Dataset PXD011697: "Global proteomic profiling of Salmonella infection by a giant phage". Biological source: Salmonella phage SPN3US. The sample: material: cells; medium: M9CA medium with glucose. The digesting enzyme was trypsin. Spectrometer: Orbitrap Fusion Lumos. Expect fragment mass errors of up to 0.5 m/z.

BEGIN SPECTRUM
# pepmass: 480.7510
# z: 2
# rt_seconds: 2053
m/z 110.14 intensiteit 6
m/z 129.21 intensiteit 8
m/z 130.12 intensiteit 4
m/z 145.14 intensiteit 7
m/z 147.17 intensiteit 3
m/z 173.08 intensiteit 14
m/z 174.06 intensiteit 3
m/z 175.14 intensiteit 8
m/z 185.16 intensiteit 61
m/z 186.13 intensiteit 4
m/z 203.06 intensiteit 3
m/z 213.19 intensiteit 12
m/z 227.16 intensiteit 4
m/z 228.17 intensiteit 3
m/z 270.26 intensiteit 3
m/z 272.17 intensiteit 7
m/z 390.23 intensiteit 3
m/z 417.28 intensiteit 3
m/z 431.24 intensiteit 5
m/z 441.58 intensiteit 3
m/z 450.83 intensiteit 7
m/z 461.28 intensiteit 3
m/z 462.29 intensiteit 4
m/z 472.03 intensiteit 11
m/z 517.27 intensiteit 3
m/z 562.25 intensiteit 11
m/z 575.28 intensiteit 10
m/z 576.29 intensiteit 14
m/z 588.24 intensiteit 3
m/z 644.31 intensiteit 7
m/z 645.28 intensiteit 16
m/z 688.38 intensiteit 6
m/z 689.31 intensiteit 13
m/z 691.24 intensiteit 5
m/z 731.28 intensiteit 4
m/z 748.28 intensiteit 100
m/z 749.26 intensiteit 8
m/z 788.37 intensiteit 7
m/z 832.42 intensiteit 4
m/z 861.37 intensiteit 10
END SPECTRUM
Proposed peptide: VIGEQQMR
Certainty: very strong, 99%
Also possible: nothing close
Monoisotopic mass: 959.4859 Da
Error: +1.7 ppm
Matched intensity: 58%
Cleavages seen: 5 of 7
Stretches of unproven order: Q5-M7
What each peak is: 175.14 = y1; 562.25 = y4; 691.24 = y5; 748.28 = y6; 861.37 = y7; 431.24 = y7^2+; 213.19 = b2; 270.26 = b3; 731.28 = y6-17; 185.16 = a2; 472.03 = prec-18^2+; 749.26 = y6 M+1